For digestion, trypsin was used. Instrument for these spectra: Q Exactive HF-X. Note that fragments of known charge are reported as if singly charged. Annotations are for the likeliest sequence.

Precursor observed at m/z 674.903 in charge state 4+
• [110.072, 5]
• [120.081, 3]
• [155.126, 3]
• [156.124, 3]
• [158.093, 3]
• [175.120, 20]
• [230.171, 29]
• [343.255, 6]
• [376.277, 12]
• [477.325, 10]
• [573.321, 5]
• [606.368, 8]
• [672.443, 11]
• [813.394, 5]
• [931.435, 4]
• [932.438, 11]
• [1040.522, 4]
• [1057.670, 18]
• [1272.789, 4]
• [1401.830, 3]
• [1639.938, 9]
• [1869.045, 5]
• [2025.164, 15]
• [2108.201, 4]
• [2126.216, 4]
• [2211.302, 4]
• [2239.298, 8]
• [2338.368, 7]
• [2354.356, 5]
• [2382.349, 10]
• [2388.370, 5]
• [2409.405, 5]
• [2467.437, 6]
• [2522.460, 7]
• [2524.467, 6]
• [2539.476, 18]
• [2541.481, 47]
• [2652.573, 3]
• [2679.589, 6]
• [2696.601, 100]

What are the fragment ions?
y1 +R	175.120
y6	672.443
y9 +K(tmt)QD	1272.789
y10 +E	1401.830
y12 +TH	1639.938
y16	2354.356
b1 +(tmt)-L	343.255
b5	1057.670
b11	2025.164
b12 +T	2126.216
b13 +L	2239.298
b14 +V	2338.368
b15 +A	2409.405
y1-NH3	158.093
b12-H2O	2108.201
a13	2211.302
precursor	2696.601
immonium H	110.072
intact tag	230.171

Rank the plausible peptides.
(tmt)-LLEK(tmt)DTHEK(tmt)QDTLVALR
How sure: high

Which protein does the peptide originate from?
RUN and FYVE domain-containing protein 1 (RUFY1, Q96T51), residues 437 to 453.

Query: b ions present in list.
b1, b5, b11, b12, b13, b14 and b15.